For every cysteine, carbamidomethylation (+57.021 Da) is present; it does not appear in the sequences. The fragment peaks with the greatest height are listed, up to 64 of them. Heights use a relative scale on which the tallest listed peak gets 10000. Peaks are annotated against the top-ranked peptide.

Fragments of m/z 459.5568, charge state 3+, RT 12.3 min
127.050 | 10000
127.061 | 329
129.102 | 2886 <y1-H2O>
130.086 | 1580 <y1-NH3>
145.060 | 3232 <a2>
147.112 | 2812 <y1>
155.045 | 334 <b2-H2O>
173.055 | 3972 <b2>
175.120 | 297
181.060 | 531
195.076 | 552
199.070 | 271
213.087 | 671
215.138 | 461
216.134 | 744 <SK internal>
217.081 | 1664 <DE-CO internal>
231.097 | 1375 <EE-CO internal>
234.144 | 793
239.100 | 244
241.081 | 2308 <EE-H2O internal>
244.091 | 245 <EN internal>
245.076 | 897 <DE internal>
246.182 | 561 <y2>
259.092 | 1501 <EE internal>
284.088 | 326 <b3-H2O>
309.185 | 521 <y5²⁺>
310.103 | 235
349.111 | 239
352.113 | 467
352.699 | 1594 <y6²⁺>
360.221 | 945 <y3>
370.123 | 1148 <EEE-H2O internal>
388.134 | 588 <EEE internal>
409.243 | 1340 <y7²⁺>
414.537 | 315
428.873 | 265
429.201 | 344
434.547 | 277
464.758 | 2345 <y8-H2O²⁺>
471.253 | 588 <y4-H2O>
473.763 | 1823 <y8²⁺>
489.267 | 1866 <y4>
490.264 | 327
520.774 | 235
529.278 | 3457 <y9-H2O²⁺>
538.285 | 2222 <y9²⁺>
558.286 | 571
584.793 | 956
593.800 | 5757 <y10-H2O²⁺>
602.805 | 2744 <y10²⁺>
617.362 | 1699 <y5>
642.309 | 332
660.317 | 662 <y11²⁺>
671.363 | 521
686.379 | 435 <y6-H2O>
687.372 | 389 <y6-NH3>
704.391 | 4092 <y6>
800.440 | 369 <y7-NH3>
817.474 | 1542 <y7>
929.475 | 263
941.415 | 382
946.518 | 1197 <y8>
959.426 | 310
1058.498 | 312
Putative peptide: GDEEELSKENVK
Confidence: secure, 99%
Runners-up: nothing close
Mods: none | Calculated mass: 1375.6467 Da | Matched intensity: 75% | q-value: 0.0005

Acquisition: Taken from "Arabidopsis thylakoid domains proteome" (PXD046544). Species of origin: Arabidopsis thaliana. Peptides were generated by digestion with trypsin. Recorded with HCD fragmentation (instrument: Q Exactive).